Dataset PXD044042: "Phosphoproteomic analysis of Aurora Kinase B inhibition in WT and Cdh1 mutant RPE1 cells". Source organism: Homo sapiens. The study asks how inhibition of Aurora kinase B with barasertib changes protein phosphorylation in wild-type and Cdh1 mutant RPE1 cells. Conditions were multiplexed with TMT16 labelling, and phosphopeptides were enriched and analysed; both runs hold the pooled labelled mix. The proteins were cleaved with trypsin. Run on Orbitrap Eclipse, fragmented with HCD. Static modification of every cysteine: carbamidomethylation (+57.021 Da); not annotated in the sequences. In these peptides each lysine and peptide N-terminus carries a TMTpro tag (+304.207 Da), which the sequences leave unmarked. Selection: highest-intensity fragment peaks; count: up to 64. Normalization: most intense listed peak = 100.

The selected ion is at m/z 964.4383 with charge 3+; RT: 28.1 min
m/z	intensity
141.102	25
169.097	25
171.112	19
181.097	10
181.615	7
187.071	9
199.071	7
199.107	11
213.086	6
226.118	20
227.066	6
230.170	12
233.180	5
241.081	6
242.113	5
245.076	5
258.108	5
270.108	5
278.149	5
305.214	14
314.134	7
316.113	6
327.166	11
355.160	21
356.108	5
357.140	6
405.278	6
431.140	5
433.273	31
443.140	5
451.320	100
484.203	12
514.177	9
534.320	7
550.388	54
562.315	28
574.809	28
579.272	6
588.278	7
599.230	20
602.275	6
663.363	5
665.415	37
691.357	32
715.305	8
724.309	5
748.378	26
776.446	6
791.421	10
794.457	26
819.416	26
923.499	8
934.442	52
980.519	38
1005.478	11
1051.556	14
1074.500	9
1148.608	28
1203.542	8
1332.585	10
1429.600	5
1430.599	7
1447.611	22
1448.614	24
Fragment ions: y1 +K = 451.320, y2 +V = 550.388, y3 +D = 665.415, y4 +E = 794.457, y5 +E = 923.499, y6 +G = 980.519, y7 +A = 1051.556, y8 +P = 1148.608, y8^2+ = 574.809, b1 +Q = 433.273, b2 +E = 562.315, b3 +E = 691.357, b4 +G = 748.378, b5 +A = 819.416, b6 +D = 934.442, b7 +A = 1005.478, y4-H2O = 776.446, b8-H3PO4 = 1074.500, b9-H3PO4 = 1203.542, b10-H3PO4 = 1332.585, b11-H3PO4 = 1447.611, a1 = 405.278, a2 = 534.320, a3 = 663.363, a5 = 791.421, int(PA-CO) = 141.102, int(PA) = 169.097, int(PT-CO) = 171.112, int(PT-H2O) = 181.097, int(EG) = 187.071, int(PT) = 199.107, int(DP) = 213.086, int(PAG) = 226.118, int(ED-H2O) = 227.066, int(ED) = 245.076, int(EGA) = 258.108, int(DPT) = 314.134, int(EEG) = 316.113, int(TPAG) = 327.166, int(PAGE) = 355.160, int(GEED) = 431.140, int(PAGEE) = 484.203, int(PAGEED) = 599.230, cleaved tag = 305.214, b11-H3PO4 isotope = 1448.614
Best match: QEEGADAS[+79.9663]EEDPTPAGEEDVK
Reliability: confident
Other contenders: none in contention
Modified residues: phosphorylation on S8
Bond coverage: 15 of 20
Protein match: Glutamate-rich protein 1 (ERICH1, Q86X53)
Residues: 247-267
Neutral mass: 2890.293 Da
Order not fixed by the main ion series: S8-T13